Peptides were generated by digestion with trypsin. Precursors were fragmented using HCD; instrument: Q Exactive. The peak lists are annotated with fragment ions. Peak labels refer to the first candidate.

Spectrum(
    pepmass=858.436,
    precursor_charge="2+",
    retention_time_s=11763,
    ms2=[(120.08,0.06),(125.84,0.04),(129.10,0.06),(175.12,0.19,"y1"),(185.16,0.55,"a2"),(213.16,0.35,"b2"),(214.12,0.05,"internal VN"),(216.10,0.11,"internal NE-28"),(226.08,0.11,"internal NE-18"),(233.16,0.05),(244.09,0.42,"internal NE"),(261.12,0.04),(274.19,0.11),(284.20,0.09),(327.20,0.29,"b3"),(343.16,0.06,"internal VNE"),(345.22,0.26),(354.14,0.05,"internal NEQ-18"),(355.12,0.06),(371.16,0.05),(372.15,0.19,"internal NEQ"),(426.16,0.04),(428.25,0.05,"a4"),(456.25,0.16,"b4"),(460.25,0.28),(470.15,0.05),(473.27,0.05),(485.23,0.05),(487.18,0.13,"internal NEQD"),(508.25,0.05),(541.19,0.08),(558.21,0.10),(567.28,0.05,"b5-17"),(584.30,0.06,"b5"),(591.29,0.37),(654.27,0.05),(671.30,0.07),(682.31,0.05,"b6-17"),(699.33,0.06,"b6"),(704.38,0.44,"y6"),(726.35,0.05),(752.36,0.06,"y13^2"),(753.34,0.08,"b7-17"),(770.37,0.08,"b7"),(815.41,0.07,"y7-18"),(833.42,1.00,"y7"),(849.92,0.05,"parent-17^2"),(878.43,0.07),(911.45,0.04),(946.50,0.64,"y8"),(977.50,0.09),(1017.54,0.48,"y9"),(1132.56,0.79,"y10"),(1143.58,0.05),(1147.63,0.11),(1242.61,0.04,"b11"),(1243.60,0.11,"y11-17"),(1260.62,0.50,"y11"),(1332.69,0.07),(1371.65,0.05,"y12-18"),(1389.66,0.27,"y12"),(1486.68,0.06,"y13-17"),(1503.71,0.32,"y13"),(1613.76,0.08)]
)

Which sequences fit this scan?
LVNEQDAIEVMDALR (99%)

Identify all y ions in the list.
y1, y6, y7, y8, y9, y10, y11, y12 and y13.